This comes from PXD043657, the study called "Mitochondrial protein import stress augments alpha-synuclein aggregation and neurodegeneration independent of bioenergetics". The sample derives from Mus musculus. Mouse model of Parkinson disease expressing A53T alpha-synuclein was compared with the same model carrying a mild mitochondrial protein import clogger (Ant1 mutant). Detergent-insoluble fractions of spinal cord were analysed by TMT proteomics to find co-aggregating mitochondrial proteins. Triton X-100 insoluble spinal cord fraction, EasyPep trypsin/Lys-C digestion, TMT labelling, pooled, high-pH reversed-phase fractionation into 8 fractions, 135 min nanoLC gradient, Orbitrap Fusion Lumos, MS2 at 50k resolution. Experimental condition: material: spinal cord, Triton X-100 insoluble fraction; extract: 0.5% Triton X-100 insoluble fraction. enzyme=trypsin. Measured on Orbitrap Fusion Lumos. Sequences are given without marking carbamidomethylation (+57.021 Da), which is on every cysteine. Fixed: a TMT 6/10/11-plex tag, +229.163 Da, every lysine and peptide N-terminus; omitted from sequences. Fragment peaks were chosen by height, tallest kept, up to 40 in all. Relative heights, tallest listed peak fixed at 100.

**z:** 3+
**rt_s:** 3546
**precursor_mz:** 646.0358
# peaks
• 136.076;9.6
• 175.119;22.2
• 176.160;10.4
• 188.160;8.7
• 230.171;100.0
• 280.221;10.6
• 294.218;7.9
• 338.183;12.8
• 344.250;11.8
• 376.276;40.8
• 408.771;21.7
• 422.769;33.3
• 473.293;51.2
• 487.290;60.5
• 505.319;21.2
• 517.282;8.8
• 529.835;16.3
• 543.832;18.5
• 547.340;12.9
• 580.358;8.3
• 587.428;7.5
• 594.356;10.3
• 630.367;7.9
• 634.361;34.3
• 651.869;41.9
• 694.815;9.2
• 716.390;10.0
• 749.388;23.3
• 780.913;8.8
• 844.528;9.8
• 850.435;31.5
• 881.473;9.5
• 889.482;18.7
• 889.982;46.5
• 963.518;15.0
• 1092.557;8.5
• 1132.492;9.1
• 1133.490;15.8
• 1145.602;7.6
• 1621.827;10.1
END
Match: KQEELTDEEK
Confidence: 0.99
PTMs: only the fixed ones | Calculated monoisotopic mass: 1935.0769 Da | Error: +4.5 ppm | Intensity explained: 59% | Bond coverage: 8 of 9 | Species: Mus musculus | Neutral mass: 1935.086 Da | Residues the ladder does not order: Q2-E3
Fragment annotation: tag ion (230.17), b1^2 (294.22), y1 (376.28), b3^2 (422.77), b4^2 (487.29), y2 (505.32), b5^2 (543.83), b1 (587.43), b6^2 (594.36), y3 (634.36), b7^2 (651.87), b8^2 (716.39), y4 (749.39), b9^2 (780.91), b3 (844.53), y5 (850.44), y6 (963.52), y7 (1092.56)